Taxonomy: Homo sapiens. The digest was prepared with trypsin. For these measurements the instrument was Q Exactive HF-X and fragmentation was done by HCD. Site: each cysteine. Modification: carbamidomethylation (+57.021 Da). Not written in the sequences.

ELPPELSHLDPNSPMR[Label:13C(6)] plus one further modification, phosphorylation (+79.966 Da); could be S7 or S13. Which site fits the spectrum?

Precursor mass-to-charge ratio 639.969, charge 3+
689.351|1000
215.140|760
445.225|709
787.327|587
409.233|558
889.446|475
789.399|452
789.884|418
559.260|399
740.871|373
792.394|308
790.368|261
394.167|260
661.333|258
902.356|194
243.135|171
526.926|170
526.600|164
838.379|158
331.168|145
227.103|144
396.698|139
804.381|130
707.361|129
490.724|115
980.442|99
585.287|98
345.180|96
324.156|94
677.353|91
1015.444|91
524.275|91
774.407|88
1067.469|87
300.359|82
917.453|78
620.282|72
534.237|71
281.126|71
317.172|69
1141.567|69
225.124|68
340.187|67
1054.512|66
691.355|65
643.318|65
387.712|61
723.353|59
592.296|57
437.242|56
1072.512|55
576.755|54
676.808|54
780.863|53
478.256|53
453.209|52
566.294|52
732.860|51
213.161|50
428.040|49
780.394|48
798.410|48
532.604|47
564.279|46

ELPPELSHLDPNS[Phospho]PMR[Label:13C(6)], with S13 as the site. The signal assigned to y_6(2+) at 394.167, y_6 at 787.327 and y_7 at 902.356 is compatible with S13 and not with S7.

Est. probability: 99%
Identified fragments: a_2 215.140; b_2-H2O 225.124; int(PE) 227.103; b_2 243.135; int(PPE) 324.156; b_3 340.187; y_6-H3PO4(2+) 345.180; y_6(2+) 394.167; y_3 409.233; b_4 437.242; int(SHLD) 453.209; y_4-H3PO4 478.256; int(PPELS) 524.275; y_14(3+) 559.260; int(PELSH) 564.279; b_10(2+) 566.294; y_9(2+) 576.755; y_5-H3PO4 592.296; int(PPELSH) 661.333; y_11(2+) 676.808; y_6-H3PO4 689.351; y_13-H3PO4(2+) 740.871; y_13-H2O(2+) 780.863; y_6 787.327; y_14-H3PO4(2+) 789.399; y_7-H3PO4 804.381; y_14(2+) 838.379; y_7 902.356; y_8-H3PO4 917.453; y_8 1015.444; y_9-H3PO4 1054.512; y_10-H3PO4 1141.567